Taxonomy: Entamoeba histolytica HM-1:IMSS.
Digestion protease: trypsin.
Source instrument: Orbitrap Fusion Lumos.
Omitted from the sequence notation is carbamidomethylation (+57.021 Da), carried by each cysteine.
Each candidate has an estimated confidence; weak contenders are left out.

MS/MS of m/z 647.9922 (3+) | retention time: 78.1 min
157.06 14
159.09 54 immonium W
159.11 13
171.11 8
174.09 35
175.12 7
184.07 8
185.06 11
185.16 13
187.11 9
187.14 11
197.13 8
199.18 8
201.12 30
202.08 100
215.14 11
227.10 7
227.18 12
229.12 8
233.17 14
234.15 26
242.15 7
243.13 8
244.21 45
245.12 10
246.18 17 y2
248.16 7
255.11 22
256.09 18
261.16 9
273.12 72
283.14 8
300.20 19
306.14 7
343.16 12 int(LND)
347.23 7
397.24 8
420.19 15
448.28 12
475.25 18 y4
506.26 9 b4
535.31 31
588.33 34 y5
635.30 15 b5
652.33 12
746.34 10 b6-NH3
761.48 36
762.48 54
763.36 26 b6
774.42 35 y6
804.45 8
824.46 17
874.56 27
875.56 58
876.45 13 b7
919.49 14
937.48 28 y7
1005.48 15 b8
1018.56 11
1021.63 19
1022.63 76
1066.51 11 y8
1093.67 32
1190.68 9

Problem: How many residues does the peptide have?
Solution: 15 residues in total.

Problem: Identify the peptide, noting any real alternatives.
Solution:
#1 KETFEQLEYWLNDVK (99%)
Probably mixed in: NSAFLLLSTISK, 2+, precursor 647.38. Ions: 202.08 b2, 234.15 y2, 273.12 b3, 347.23 y3, 420.19 b4, 448.28 y4, 535.31 y5, 761.48 y7, 874.56 y8, 1021.63 y9